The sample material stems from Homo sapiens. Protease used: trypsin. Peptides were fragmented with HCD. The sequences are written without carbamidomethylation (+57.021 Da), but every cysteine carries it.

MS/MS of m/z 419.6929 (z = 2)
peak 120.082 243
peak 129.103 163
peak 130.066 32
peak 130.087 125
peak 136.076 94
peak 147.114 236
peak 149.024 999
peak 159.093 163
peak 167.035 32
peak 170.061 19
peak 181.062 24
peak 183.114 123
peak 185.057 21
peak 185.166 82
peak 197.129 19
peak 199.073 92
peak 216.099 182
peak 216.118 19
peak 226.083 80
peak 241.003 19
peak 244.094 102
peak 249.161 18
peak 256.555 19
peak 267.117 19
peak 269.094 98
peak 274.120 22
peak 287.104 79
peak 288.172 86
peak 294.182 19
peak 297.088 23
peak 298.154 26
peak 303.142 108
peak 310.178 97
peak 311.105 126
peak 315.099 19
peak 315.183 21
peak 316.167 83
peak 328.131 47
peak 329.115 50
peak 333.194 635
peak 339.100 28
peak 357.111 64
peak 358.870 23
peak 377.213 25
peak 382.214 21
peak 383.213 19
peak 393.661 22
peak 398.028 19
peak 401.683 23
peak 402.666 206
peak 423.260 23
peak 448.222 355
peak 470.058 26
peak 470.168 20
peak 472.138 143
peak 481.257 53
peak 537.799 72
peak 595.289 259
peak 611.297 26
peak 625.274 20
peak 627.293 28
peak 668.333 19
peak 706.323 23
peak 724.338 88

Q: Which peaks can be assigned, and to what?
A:
* 147.114 = y1
* 333.194 = y2
* 448.222 = y3
* 595.289 = y4
* 724.338 = y5
* 244.094 = b2
* 129.103 = y1-H2O
* 130.087 = y1-NH3
* 315.183 = y2-H2O
* 316.167 = y2-NH3
* 706.323 = y5-H2O
* 226.083 = b2-H2O
* 216.099 = a2
* 120.082 = immonium F
* 159.093 = immonium W

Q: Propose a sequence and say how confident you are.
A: NEFDWK (confidence 99%)